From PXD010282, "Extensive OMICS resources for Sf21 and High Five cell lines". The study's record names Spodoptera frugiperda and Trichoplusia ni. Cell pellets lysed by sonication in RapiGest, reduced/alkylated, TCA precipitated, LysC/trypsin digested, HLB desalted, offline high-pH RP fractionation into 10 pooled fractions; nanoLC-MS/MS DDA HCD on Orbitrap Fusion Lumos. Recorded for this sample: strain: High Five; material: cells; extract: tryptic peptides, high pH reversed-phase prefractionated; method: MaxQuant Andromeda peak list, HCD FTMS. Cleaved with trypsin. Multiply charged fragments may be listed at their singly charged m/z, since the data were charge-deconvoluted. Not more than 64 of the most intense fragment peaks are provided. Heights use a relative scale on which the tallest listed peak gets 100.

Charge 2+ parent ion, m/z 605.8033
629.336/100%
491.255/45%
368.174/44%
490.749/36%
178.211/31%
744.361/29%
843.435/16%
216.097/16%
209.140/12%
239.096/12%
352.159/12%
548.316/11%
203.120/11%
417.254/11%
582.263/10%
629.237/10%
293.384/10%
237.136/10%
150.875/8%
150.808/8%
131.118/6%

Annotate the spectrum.
417.25,y(4)
629.34,y(6)
744.36,y(7)
843.44,y(8)
490.75,y(9)++
368.17,b(3)
582.26,b(5)
203.12,a(2)
209.14,VH-CO internal
237.14,VH internal
352.16,HVD internal

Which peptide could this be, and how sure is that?
MVHVDPDGGRK 0.99